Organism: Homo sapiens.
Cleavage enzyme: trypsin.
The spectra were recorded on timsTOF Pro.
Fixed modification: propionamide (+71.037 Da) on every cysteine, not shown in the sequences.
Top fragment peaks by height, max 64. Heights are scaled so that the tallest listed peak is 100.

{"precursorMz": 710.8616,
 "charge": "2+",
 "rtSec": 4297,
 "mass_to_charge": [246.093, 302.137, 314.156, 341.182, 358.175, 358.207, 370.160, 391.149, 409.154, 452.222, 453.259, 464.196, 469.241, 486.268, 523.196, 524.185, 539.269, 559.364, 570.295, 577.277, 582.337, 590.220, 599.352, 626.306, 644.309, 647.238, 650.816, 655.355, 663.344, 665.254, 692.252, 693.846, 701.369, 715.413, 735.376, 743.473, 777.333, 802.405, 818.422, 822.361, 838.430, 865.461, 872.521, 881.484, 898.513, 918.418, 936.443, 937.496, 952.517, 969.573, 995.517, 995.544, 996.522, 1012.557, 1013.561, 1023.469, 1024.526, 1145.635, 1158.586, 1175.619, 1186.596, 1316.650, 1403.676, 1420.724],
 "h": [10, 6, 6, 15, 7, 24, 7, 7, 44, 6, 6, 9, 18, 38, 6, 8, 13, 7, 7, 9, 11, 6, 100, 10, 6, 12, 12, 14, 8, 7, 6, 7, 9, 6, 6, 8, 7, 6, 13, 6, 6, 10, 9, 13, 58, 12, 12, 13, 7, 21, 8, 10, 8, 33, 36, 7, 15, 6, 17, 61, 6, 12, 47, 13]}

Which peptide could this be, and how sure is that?
NMYNWLLQNPK 99%

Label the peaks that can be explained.
246.093 = b2, 341.182 = y3-NH3, 358.207 = y3, 409.154 = b3, 464.196 = int YNW, 469.241 = y4-NH3, 486.268 = y4, 523.196 = b4, 577.277 = int YNWL, 599.352 = y5, 692.252 = b5-NH3, 822.361 = b6, 881.484 = y7-NH3, 898.513 = y7, 918.418 = b7-NH3, 1012.557 = y8, 1013.561 = y8 13C, 1158.586 = y9-NH3, 1175.619 = y9